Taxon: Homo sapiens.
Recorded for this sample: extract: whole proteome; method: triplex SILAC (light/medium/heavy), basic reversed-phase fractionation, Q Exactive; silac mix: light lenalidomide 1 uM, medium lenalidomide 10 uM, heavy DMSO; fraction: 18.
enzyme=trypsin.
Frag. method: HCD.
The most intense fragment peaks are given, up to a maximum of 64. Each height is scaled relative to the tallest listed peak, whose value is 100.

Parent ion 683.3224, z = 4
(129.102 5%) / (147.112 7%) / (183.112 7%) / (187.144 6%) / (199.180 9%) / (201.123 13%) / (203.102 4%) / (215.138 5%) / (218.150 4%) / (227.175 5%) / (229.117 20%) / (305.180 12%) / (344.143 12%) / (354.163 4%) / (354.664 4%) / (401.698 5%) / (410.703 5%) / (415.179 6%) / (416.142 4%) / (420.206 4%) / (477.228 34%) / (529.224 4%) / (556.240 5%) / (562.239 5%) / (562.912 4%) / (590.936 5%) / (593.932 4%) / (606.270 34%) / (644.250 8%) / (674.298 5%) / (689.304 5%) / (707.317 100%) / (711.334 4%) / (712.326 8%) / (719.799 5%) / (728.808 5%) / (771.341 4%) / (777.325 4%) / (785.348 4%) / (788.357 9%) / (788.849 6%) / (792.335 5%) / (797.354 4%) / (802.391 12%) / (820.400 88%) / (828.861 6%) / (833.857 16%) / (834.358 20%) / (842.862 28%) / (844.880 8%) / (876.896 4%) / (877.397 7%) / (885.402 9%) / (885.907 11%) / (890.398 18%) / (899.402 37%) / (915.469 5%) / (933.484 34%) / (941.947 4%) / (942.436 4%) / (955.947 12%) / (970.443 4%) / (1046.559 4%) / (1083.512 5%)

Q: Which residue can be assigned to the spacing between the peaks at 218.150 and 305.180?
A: The observed gap, 87.030, agrees with the residue mass of serine (S), 87.032.

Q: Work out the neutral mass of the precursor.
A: Evaluating 4 × (m/z − 1.00728) gives 2729.260 Da.

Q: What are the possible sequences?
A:
* LDDANDAGGKHSLEC[Carbamidomethyl]TLILTEGDSAK - firm

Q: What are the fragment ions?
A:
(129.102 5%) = y1-H2O / (147.112 7%) = y1 / (183.112 7%) = ? / (187.144 6%) = int(TL-CO) / (199.180 9%) = int(LI-CO) / (201.123 13%) = a2 / (203.102 4%) = ? / (215.138 5%) = int(TL) / (218.150 4%) = y2 / (227.175 5%) = int(LI) / (229.117 20%) = b2 / (305.180 12%) = y3 / (344.143 12%) = b3 / (354.163 4%) = y7(2+) / (354.664 4%) = ? / (401.698 5%) = y8-H2O(2+) / (410.703 5%) = y8(2+) / (415.179 6%) = b4 / (416.142 4%) = int(DDAN) / (420.206 4%) = y4 / (477.228 34%) = y5 / (529.224 4%) = b5 / (556.240 5%) = ? / (562.239 5%) = b16(3+) / (562.912 4%) = ? / (590.936 5%) = ? / (593.932 4%) = ? / (606.270 34%) = y6 / (644.250 8%) = b6 / (674.298 5%) = ? / (689.304 5%) = y7-H2O / (707.317 100%) = y7 / (711.334 4%) = ? / (712.326 8%) = b14(2+) / (719.799 5%) = ? / (728.808 5%) = ? / (771.341 4%) = ? / (777.325 4%) = ? / (785.348 4%) = ? / (788.357 9%) = ? / (788.849 6%) = ? / (792.335 5%) = b15(2+) / (797.354 4%) = ? / (802.391 12%) = y8-H2O / (820.400 88%) = y8 / (828.861 6%) = ? / (833.857 16%) = b16-H2O(2+) / (834.358 20%) = b16-H2O(2+) isotope / (842.862 28%) = b16(2+) / (844.880 8%) = ? / (876.896 4%) = ? / (877.397 7%) = ? / (885.402 9%) = ? / (885.907 11%) = ? / (890.398 18%) = b17-H2O(2+) / (899.402 37%) = b17(2+) / (915.469 5%) = y9-H2O / (933.484 34%) = y9 / (941.947 4%) = ? / (942.436 4%) = ? / (955.947 12%) = b18(2+) / (970.443 4%) = ? / (1046.559 4%) = y10 / (1083.512 5%) = ?

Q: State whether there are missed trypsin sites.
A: Yes, 1: after K10.

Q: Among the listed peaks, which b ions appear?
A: b2, b3, b4, b5, b6, b14, b15, b16, b17 and b18.

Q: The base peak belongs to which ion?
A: m/z 707.317 is y7: the last 7 residues (TEGDSAK), charge 1+.